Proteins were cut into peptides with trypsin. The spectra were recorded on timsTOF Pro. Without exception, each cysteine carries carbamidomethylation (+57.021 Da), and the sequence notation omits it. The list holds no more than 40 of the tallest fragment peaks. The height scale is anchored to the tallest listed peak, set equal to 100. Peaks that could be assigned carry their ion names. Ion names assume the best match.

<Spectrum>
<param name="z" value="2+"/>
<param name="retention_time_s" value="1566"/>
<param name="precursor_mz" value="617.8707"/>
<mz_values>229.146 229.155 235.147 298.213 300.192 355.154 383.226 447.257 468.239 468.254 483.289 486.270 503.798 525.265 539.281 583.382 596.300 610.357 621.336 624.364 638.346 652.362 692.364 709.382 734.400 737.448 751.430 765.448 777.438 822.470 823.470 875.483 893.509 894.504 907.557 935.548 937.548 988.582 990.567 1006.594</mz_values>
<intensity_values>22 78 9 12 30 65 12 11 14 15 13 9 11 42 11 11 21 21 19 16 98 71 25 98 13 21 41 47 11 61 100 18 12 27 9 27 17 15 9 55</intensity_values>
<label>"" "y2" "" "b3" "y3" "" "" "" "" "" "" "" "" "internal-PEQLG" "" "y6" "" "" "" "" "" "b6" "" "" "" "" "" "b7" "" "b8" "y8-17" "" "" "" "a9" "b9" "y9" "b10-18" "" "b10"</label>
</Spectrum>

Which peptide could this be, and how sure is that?
IALPEQLGIAPL
Confidence: confident, 99%

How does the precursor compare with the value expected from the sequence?
Calculated m/z: 617.8739; error: -5.2 ppm.

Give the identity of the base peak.
Identity of m/z 823.470: y8-17 - the last 8 residues (EQLGIAPL), charge 1+ after loss of ammonia.

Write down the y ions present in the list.
y2, y3, y6 and y9.